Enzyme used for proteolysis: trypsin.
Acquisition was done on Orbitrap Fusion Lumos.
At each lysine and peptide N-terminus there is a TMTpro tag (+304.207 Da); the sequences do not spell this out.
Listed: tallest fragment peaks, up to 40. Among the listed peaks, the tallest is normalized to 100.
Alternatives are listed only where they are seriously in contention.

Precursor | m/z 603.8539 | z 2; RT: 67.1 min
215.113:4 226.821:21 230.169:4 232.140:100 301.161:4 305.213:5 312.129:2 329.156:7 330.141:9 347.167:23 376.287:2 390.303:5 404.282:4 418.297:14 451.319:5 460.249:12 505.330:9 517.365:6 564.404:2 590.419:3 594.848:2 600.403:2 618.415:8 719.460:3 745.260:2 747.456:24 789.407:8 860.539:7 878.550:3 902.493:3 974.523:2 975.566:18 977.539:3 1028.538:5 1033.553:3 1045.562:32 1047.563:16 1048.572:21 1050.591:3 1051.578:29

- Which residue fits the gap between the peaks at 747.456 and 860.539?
  Gap 113.083: leucine or isoleucine (L/I), residue mass 113.084.

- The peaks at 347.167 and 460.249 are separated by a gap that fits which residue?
  Delta = 113.082; match: leucine or isoleucine (L/I) (residue mass 113.084).

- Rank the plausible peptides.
  LSLELN[Deamidated]GR
Estimated confidence: 0.99

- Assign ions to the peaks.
  232.140 [y(2)], 347.167 [y(3)], 460.249 [y(4)], 789.407 [y(7)], 418.297 [b(1)], 505.330 [b(2)], 618.415 [b(3)], 747.456 [b(4)], 860.539 [b(5)], 975.566 [b(6)], 215.113 [y(2)-NH3], 329.156 [y(3)-H2O], 330.141 [y(3)-NH3], 600.403 [b(3)-H2O], 390.303 [a(1)], 590.419 [a(3)], 719.460 [a(4)], 594.848 [p-H2O++], 305.213 [tag ion]

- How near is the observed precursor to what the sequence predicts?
  Calculated m/z 603.8543 implies an error of -0.7 ppm.

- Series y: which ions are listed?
  y2, y3, y4 and y7.

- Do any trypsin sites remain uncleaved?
  Zero missed sites.